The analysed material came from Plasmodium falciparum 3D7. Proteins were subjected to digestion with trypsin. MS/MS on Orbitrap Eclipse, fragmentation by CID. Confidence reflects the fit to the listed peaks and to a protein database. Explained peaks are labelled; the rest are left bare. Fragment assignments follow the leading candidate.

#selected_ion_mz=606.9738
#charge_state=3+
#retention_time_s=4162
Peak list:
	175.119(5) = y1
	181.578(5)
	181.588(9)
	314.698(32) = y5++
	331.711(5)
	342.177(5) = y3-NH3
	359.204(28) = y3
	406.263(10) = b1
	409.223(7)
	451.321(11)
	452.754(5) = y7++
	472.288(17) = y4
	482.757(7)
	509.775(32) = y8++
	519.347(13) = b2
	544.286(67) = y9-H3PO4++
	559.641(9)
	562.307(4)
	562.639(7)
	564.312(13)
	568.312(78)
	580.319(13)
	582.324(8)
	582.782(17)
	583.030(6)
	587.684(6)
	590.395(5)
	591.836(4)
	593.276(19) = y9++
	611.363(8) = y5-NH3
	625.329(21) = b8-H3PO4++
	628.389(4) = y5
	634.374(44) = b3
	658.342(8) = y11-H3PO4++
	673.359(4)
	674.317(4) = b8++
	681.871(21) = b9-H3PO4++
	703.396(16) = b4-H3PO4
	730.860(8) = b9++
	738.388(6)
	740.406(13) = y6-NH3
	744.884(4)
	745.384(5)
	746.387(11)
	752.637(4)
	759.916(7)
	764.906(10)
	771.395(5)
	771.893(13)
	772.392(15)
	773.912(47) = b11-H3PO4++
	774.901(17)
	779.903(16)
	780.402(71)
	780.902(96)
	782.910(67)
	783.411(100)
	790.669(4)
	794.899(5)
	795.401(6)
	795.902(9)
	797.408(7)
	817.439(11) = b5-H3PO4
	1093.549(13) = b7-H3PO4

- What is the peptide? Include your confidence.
  (tmtpro)-TIDS(ph)NFERIPSR
Estimated probability: 0.99
Other possibilities: -

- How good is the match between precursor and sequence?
  m/z calculated: 606.9739. Resulting error: -0.1 ppm.